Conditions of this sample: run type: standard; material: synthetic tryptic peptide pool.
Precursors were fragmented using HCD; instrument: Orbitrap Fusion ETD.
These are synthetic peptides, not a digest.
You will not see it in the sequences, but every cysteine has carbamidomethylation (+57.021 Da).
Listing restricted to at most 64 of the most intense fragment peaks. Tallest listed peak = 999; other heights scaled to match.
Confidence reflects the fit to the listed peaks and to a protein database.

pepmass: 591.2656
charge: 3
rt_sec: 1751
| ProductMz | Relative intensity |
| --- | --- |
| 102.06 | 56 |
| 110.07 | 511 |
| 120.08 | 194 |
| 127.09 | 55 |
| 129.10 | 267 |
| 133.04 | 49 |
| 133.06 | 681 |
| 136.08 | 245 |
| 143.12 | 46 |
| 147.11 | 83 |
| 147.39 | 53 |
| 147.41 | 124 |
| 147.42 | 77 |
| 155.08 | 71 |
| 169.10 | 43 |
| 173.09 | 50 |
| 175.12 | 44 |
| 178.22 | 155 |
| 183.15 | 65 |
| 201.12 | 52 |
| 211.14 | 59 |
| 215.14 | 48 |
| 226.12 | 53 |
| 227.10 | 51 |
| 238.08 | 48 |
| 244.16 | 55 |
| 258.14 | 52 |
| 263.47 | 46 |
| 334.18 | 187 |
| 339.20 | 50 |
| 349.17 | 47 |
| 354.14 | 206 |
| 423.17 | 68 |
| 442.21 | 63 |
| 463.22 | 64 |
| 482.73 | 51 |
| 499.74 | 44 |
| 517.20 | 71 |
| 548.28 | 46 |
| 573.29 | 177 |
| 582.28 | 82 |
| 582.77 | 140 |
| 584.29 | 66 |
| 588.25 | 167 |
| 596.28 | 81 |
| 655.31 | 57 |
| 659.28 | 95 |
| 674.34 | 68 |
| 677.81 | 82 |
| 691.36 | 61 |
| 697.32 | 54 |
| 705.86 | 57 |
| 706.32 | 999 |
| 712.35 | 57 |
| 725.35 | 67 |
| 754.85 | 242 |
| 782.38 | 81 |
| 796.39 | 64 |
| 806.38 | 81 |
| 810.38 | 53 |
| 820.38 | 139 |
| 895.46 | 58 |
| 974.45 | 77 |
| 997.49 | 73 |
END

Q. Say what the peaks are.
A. 102.06 (imm E); 110.07 (imm H); 127.09 (internal GP-28); 133.06 (y1); 136.08 (imm Y); 155.08 (internal GP); 169.10 (internal AP); 226.12 (internal PQ); 339.20 (internal PQL); 354.14 (b3); 517.20 (b4); 588.25 (b5); 596.28 (b11(2+)); 659.28 (b6); 677.81 (b12(2+)); 697.32 (b13-18(2+)); 706.32 (b13(2+)); 754.85 (b14(2+)); 820.38 (b15(2+)); 997.49 (b9)

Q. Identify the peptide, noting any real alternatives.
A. SEHYAAPQLHGYGPMN (very high)

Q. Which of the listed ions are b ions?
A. b3, b4, b5, b6, b9, b11, b12, b13, b14 and b15.